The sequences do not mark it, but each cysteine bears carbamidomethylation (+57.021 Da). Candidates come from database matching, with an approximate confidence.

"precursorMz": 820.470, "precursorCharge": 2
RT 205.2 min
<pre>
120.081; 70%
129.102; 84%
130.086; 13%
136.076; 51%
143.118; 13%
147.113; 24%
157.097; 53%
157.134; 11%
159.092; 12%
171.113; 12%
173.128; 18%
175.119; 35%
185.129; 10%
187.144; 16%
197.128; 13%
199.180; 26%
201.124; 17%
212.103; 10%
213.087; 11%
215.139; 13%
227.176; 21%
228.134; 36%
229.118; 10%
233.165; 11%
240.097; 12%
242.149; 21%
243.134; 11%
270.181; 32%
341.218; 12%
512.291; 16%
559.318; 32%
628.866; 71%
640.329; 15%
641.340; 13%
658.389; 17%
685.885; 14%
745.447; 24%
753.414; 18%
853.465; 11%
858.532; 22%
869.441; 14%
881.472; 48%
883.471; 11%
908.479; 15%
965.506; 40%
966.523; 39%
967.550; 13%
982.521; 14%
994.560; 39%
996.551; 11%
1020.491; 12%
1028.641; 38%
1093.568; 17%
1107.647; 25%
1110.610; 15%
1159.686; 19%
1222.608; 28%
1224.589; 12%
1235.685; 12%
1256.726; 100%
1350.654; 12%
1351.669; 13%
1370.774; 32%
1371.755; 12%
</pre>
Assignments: 147.113 y1 | 745.447 y6 | 858.532 y7 | 1028.641 y9 | 1159.686 y10 | 1256.726 y11 | 628.866 y11²⁺ | 1370.774 y12 | 685.885 y12²⁺ | 157.097 b1 | 270.181 b2 | 130.086 y1-NH3 | 129.102 a1 | 512.291 int(PMGLL)
Peptide: (carb)-IINPMGLLVEELKK 0.99
Modified residues: carbamylation on the N-terminus
Matched intensity: 36%
Backbone bonds with an ion: 8 of 13
Protein: Large ribosomal subunit protein mL44 (MRPL44, Q9H9J2)
Residues: 234-247
Organism: Homo sapiens
Precursor neutral mass: 1638.925 Da
Residues the ladder does not order: G6-L7, V9-K13

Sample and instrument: In terms of species, the sample is from Homo sapiens. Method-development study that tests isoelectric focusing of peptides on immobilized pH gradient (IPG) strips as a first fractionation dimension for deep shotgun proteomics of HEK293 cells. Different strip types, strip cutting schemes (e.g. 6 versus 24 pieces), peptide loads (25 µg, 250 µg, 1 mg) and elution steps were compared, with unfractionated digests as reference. Protein digestion was performed with trypsin. Precursors were fragmented using HCD.